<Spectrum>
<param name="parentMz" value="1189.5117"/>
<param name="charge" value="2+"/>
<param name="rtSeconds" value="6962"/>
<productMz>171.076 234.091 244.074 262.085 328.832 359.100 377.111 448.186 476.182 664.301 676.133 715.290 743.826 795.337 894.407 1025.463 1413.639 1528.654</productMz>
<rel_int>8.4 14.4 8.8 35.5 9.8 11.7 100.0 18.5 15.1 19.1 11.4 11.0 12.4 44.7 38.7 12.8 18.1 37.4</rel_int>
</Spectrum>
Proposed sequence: C[+57.0215]TDVSSTVDSSLTMVMGDDMVK - 0.90
Modified residues: carbamidomethylation on C1
Elemental formula: C94H160N24O39S4
Calculated monoisotopic mass: 2377.0157 Da
Precursor mass error: -2.9 ppm
Backbone bonds with an ion: 9 of 21
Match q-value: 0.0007
Stretches of unproven order: C1-T2, S5-V8, S10-T13, G17-K22
What each peak is:
ion	m/z
b3	377.111
y7	795.337
y8	894.407
y14	1528.654
b2	262.085
y6	664.301
a4	448.186
y13	1413.639
b4	476.182
a2	234.091
y9	1025.463
b3-H2O	359.100
b2-H2O	244.074

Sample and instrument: This sample is of Glycine max origin. Soybean seeds were inoculated with the rhizobacteria Rhizobium sp. SL42, Hydrogenophaga sp. SL48, or both, with or without Bradyrhizobium japonicum, and grown under optimal or 150 mM NaCl conditions. Leaf proteomes were compared between inoculated and control plants to study growth promotion and salt stress responses. Sample conditions: material: leaf; setting: growth chamber, vermiculite; time: 28 days after planting. The protease here was trypsin. Spectra were acquired on Q Exactive HF.